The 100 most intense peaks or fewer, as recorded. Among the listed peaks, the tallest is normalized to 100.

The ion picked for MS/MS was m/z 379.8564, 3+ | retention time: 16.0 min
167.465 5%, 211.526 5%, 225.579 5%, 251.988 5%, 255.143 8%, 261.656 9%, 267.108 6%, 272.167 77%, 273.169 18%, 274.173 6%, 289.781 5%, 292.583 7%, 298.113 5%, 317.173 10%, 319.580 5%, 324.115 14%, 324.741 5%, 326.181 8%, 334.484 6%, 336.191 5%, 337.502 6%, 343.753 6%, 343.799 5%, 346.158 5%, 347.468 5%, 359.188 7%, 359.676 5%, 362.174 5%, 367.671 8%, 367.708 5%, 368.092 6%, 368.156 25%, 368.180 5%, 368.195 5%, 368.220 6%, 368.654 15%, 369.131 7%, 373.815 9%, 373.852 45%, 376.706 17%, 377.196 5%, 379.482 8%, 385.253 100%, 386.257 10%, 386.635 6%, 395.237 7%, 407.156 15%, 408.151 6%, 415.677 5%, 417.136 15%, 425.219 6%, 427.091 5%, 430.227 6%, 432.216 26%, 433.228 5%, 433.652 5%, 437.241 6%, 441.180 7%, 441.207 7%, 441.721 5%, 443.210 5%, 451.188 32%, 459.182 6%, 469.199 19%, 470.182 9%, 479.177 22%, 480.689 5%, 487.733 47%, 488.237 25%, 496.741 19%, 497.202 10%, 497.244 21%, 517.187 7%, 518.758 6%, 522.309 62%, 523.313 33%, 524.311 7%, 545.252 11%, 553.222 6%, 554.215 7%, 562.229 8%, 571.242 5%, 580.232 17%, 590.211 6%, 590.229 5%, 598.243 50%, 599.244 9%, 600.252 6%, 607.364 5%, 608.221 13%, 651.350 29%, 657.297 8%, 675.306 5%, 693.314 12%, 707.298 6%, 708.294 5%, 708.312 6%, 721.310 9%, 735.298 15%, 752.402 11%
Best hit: QQETEHIPR
Conf.: almost certain, 99%
PTMs: none; Monoisotopic mass: 1136.5574 Da; Error: -8.8 ppm; Backbone bonds with an ion: 5 of 8; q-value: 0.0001; Protein: Protein CIP2A (CIP2A, Q8TCG1); Species: Homo sapiens
Fragment ions: [(272.167, "y2+"), (385.253, "y3+"), (522.309, "y4+"), (261.656, "y4++"), (651.350, "y5+"), (326.181, "y5++"), (752.402, "y6+"), (376.706, "y6++"), (255.143, "y2-NH3+"), (368.220, "y3-NH3+"), (317.173, "y5-H2O++"), (367.708, "y6-H2O++"), (368.195, "y6-NH3++"), (432.216, "y7-H2O++"), (496.741, "y8-NH3++"), (368.156, "b3-H2O+"), (369.131, "b3-NH3+"), (469.199, "b4-H2O+"), (470.182, "b4-NH3+"), (598.243, "b5-H2O+"), (735.298, "b6-H2O+"), (373.852, "precursor-H2O+++"), (267.108, "internal EH"), (273.169, "y2+ iso1"), (274.173, "y2+ iso2"), (386.257, "y3+ iso1"), (497.244, "y8-NH3++ iso1"), (523.313, "y4+ iso1"), (524.311, "y4+ iso2"), (599.244, "b5-H2O+ iso1"), (600.252, "b5-H2O+ iso2")]

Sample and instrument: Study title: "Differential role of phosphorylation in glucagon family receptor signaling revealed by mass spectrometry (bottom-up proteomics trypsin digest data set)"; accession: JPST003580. Species of origin: Homo sapiens. The study asks which C-terminal tail residues of glucagon-family class B1 GPCRs (GCGR, GIPR, GLP-1R) become phosphorylated after agonist stimulation. In this bottom-up dataset, HEK293-derived cells transiently expressing FLAG-tagged GCGR or GIPR were stimulated for 10 min with 1 µM native peptide agonist or DMSO vehicle. In a further GCGR experiment, cells were treated with a biotinylated agonist or antagonist and the receptor was enriched on streptavidin. Receptors were immunoprecipitated or enriched and digested with trypsin for phosphopeptide quantification. Conditions of this sample: strain: FreeStyle 293-F; material: cells; treatment: GIP (1-42); dose: 1 µM; time: 10 min. Peptides were generated by digestion with trypsin.